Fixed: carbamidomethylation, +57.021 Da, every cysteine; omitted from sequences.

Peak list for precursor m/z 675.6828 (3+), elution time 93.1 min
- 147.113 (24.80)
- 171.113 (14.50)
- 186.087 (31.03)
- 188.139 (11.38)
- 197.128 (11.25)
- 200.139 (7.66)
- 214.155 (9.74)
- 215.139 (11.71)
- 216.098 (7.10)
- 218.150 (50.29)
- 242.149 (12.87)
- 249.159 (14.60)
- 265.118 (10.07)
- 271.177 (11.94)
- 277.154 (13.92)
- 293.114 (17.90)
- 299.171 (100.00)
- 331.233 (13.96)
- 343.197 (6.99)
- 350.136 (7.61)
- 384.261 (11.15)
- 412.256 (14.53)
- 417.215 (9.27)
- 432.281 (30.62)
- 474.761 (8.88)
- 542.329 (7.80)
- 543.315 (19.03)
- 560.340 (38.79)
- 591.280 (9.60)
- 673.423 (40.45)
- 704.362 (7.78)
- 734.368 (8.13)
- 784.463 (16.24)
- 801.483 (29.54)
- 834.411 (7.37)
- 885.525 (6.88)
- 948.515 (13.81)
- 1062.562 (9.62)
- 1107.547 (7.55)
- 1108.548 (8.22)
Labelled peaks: {"y1+": 147.113, "b2+": 171.113, "int. GQ": 186.087, "int. TI-H2O": 197.128, "y2-H2O+": 200.139, "int. QI-CO": 214.155, "int. TI": 215.139, "int. TN": 216.098, "y2+": 218.150, "int. QI": 242.149, "int. IY-CO": 249.159, "int. YE-CO": 265.118, "a3+": 271.177, "int. IY": 277.154, "int. YE": 293.114, "b3+": 299.171, "y3+": 331.233, "int. LQT": 343.197, "int. YEG": 350.136, "a4+": 384.261, "b4+": 412.256, "y4+": 432.281, "y8++": 474.761, "y5-H2O+": 542.329, "y5-NH3+": 543.315, "y5+": 560.340, "y6+": 673.423, "b6+": 704.362, "y7-NH3+": 784.463, "y7+": 801.483, "y8+": 948.515, "y9+": 1062.562}
Top candidate: IGQIYEGTTNM(ox)QLQTIAK 0.99
Calculated mass: 2024.0248 Da
Precursor mass error: +0.9 ppm
Backbone bonds with an ion: 13 of 17
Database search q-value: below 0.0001
Measured neutral mass: 2024.027 Da

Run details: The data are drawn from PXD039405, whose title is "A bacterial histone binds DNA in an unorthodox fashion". Sample conditions: organism: Bdellovibrio bacteriovorus; material: cells; extract: whole cell extract; method: Q Exactive, HCD, 120 min gradient. Protein cleavage by trypsin. Fragmentation used: HCD.